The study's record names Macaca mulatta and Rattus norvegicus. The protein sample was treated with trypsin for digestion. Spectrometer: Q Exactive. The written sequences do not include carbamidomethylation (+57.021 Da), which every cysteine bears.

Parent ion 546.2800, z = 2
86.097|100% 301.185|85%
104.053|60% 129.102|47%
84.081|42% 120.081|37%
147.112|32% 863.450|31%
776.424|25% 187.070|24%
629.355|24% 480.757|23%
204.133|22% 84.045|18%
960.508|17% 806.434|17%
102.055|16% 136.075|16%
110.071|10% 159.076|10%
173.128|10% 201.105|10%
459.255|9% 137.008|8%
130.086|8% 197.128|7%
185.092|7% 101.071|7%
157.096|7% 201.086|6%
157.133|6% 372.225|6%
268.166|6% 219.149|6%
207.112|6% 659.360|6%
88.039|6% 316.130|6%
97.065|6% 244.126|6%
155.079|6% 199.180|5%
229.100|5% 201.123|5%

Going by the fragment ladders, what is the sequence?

The precursor has m/z 546.2800 and charge 2+, which gives a neutral mass of 1090.545 Da.

In the y series, reading runs from the C-terminus and begins at water plus a proton (19.018):
y1 147.112: +128.094 = K
y2 204.133: +57.021 = G
y3 301.185: +97.052 = P
y4 372.225: +71.040 = A
y5 459.255: +87.030 = S
y7 629.355: +170.100 = a gap that may be A + V, or G + L/I (this step gives no order)
y8 776.424: +147.069 = F
y9 863.450: +87.026 = S
y10 960.508: +97.058 = P
The whole peptide (MH+) lies 131.04 above the last y ion, matching M

In the b series, reading runs from the N-terminus and begins at a proton (1.007):
b2 229.100: +228.093 = a gap that may be D + L/I, or E + V, or M + P, or N + N (this step gives no order)
b3 316.130: +87.030 = S

From these steps alone: MPSF{170.100}SAPGK.

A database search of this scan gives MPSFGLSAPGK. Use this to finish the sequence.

170.100 = GL (calculated 170.106)
Whole peptide: calculated 1090.548 Da, measured 1090.545.

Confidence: 0.99
Explained peaks:
K-17 immonium	84.081
L/I immonium	86.097
M immonium	104.053
F immonium	120.081
y1-18	129.102
y1-17	130.086
y1	147.112
internal-PS-28	157.096
internal-SA	159.076
internal-LS-28	173.128
internal-PS	185.092
a2	201.105
internal-LS	201.123
y2	204.133
b2	229.100
y3	301.185
b3	316.130
y4	372.225
y5	459.255
y10^2	480.757
y7	629.355
y8	776.424
y9	863.450
y10	960.508